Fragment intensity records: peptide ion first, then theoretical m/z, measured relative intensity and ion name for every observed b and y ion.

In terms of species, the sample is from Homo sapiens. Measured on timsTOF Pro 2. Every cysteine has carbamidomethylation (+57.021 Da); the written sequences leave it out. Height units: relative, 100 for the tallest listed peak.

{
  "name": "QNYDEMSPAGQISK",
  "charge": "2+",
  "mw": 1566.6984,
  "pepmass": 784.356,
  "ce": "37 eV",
  "productMz": [532.309,700.399,787.431,918.471,1047.514,1162.541],
  "int": [93,29,74,100,19,73],
  "ann": ["y5","y7","y8","y9","y10","y11"]
}

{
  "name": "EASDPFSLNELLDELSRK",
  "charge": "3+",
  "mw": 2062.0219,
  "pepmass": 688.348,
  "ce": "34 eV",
  "productMz": [201.087,390.246,403.146,430.745,503.330,608.830,632.373,647.267,665.372,708.888,747.400,782.422,830.949,847.383,860.484,888.462,931.978,967.497,973.568,1102.610,1216.653,1329.737,1416.769],
  "int": [53,100,85,78,57,21,42,65,91,47,39,57,51,32,39,59,55,54,33,43,28,23,23],
  "ann": ["b2","y3","b4","y7^2","y4","y10^2","y5","b6","y11^2","y12^2","y6","y13^2","y14^2","b8","y7","y15^2","y16^2","y17^2","y8","y9","y10","y11","y12"]
}

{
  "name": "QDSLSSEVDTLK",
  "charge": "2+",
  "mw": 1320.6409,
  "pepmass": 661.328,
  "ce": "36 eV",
  "productMz": [244.093,331.125,361.245,444.209,476.271,531.241,575.340,704.383,791.415,846.384,878.447,991.531,1078.563,1193.590],
  "int": [93,87,87,49,53,54,100,49,85,11,95,37,23,11],
  "ann": ["b2","b3","y3","b4","y4","b5","y5","y6","y7","b8","y8","y9","y10","y11"]
}

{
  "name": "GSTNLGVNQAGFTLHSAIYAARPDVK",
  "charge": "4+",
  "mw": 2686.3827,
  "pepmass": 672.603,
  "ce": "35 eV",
  "productMz": [360.151,458.261,460.253,473.235,595.830,614.362,664.359,685.399,743.368,756.436,771.425,844.960,873.470,908.989,919.500,973.018,1030.040,1032.584,1079.574,1103.621,1108.085,1115.572,1190.653,1327.712],
  "int": [62,10,77,58,100,79,78,75,9,91,74,86,66,87,42,82,61,62,29,33,33,62,30,44],
  "ann": ["b4","y4","y8^2","b5","y11^2","y5","y12^2","y6","b8","y7","y14^2","y15^2","y16^2","y17^2","y8","y18^2","y19^2","y9","y20^2","y10","y21^2","b22^2","y11","y12"]
}

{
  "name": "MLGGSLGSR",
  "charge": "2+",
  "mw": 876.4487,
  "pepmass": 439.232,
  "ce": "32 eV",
  "productMz": [302.153,359.175,432.257,559.291,576.310,616.312,633.331,703.344],
  "int": [56,56,100,91,64,39,95,9],
  "ann": ["b3","b4","y4","b6","y6","b7","y7","b8"]
}

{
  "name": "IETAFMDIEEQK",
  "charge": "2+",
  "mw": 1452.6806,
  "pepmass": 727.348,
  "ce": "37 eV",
  "productMz": [243.134,344.182,533.257,562.287,761.368,892.408,1039.476,1110.514,1211.561,1340.604],
  "int": [100,87,62,51,51,54,58,45,48,59],
  "ann": ["b2","b3","y4","b5","y6","y7","y8","y9","y10","y11"]
}

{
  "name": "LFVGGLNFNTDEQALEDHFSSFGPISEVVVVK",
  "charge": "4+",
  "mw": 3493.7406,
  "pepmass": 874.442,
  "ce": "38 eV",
  "productMz": [261.160,345.250,485.303,513.813,543.386,587.348,672.429,701.398,759.461,872.545,938.478,962.509,969.598,995.020,1026.619,1030.539,1159.089,1161.537,1178.584,1263.582,1267.126,1324.148,1347.752],
  "int": [50,29,100,59,75,68,54,32,75,52,35,65,57,36,42,68,95,57,20,21,42,50,61],
  "ann": ["b2","y3","y9^2","y10^2","y5","y11^2","y6","b7","y7","y8","y17^2","b9","y9","y18^2","y10","y19^2","y21^2","b21^2","b11","b23^2","y23^2","y24^2","y13"]
}

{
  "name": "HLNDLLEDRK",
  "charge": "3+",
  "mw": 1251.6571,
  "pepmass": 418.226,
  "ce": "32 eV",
  "productMz": [251.150,365.193,418.241,480.220,547.283,593.304,660.367,773.452],
  "int": [57,50,100,64,57,24,72,20],
  "ann": ["b2","b3","y3","b4","y4","b5","y5","y6"]
}

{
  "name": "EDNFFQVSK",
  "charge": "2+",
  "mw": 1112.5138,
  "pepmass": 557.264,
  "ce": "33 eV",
  "productMz": [234.145,245.077,333.213,359.120,461.272,506.188,608.340,755.409,781.315,869.452,984.479],
  "int": [95,100,53,26,27,57,77,89,76,71,43],
  "ann": ["y2","b2","y3","b3","y4","b4","y5","y6","b6","y7","y8"]
}

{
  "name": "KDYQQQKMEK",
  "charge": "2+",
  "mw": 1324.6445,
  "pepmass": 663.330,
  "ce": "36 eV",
  "productMz": [244.129,276.155,407.193,407.196,663.310,663.349,791.408,919.463,919.467,1050.504,1179.546],
  "int": [35,33,37,23,100,46,33,27,27,24,19],
  "ann": ["b2","y2","b3","y3","b5","y5","y6","b7","y7","b8","b9"]
}